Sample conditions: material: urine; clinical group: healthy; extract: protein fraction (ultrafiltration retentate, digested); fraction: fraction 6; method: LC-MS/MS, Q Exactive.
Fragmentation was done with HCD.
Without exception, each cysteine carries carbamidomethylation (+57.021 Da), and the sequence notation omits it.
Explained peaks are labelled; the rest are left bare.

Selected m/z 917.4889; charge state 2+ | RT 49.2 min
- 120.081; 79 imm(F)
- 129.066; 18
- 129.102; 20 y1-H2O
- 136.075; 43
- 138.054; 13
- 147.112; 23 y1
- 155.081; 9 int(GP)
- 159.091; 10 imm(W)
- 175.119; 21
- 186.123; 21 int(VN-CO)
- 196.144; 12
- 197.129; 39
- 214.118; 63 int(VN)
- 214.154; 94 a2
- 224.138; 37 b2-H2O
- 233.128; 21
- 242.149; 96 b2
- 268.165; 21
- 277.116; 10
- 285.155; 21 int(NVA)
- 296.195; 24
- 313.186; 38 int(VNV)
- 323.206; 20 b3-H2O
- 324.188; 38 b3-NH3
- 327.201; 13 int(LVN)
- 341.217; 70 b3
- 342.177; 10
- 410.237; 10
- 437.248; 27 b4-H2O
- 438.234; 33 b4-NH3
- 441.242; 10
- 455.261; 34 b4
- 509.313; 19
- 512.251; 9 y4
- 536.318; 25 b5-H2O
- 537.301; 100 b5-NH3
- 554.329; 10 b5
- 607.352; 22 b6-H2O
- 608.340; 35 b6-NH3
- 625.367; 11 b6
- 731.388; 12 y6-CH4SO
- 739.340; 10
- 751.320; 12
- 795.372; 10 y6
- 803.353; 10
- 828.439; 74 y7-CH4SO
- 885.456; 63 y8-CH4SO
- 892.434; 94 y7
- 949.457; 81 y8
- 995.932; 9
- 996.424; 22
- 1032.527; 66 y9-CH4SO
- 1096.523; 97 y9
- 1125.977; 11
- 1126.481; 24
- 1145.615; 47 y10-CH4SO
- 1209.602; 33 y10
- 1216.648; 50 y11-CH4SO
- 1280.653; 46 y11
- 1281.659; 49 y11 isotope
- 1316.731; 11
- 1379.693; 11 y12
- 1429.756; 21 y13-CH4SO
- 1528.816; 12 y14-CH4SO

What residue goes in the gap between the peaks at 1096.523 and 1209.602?
The interval measures 113.079 and matches leucine or isoleucine (L/I), residue mass 113.084.

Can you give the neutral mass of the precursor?
Taking the proton mass 1.00728 off the m/z and then multiplying by 2 gives 1832.963 Da.

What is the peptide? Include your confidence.
QLVNVAIFGPPWM(+15.99)AFK 99%